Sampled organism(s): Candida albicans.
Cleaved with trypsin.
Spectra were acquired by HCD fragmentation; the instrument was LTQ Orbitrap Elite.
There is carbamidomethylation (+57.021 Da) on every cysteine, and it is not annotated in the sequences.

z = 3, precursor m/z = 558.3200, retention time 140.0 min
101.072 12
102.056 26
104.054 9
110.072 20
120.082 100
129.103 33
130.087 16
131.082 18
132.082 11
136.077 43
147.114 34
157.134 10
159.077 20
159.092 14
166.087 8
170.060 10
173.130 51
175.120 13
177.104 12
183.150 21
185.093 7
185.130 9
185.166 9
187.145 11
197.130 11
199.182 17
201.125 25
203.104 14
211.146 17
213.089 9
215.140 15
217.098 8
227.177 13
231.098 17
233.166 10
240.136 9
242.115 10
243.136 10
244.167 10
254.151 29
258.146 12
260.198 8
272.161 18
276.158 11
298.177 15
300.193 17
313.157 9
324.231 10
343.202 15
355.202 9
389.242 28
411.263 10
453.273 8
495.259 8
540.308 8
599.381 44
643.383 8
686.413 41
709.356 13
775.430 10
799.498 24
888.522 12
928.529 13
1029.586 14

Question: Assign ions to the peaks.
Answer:
  147.11 y1
  276.16 y2
  389.24 y3
  599.38 y5
  300.19 y5^2
  686.41 y6
  799.50 y7
  1029.59 y9
  159.08 b2
  272.16 b3
  343.20 b4
  129.10 y1-H2O
  130.09 y1-NH3
  258.15 y2-H2O
  254.15 b3-H2O
  131.08 a2
  244.17 a3
  298.18 internal LSP
  324.23 internal PIL
  411.26 internal LSPI
  453.27 internal PILE
  102.06 E immonium

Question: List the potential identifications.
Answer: ASLASTITELSPILEK (high, 99%)